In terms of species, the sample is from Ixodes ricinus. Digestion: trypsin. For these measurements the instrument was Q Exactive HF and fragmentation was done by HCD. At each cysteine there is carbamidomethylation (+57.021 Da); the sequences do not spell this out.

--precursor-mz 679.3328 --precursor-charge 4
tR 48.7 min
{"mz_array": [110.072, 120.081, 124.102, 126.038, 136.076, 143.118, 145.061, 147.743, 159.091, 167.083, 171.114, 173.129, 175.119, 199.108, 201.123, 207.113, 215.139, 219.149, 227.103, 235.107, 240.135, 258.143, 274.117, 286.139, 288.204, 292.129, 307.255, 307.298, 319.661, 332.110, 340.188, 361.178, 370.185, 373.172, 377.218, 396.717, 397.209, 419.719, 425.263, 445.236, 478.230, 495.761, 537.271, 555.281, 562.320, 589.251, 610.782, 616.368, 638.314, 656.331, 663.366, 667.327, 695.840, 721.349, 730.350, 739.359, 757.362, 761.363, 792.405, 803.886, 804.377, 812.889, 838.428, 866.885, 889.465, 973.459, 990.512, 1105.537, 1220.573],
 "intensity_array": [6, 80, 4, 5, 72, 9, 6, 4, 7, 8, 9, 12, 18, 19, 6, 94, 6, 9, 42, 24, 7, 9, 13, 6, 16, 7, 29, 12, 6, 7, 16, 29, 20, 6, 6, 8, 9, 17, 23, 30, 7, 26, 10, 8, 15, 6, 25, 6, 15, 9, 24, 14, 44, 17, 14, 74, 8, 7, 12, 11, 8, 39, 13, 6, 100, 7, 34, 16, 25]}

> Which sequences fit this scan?
AYPELGSATTVFSGLDDTPETHHLR (99%)

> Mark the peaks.
889.465 is y7, 207.113 is a2, 120.081 is immonium F, 739.359 is y13++, 136.076 is immonium Y, 695.840 is y12++, 227.103 is internal PE, 812.889 is y14++, 990.512 is y8, 445.236 is y7++, 495.761 is y8++, 610.782 is y10++, 1220.573 is y10, 235.107 is b2, 663.366 is y5, 425.263 is y3, 199.108 is internal TP, 175.119 is y1, 1105.537 is y9, 288.204 is y2, 340.188 is internal PEL, 562.320 is y4, 667.327 is y11++, 730.350 is y13-H2O++, 274.117 is internal FSG-H2O, 792.405 is y6, 173.129 is internal TV-CO, 803.886 is y14-H2O++, 397.209 is internal PELG, 171.114 is internal LG, 258.143 is internal LGS, 143.118 is internal LG-CO, 555.281 is internal PELGSA, 804.377 is y14-NH3++, 973.459 is b10-H2O, 332.110 is internal DDT, 292.129 is internal FSG, 240.135 is internal LGS-H2O, 110.072 is immonium H, 145.061 is internal GS, 286.139 is internal GLD, 373.172 is internal SGLD, 201.123 is internal TV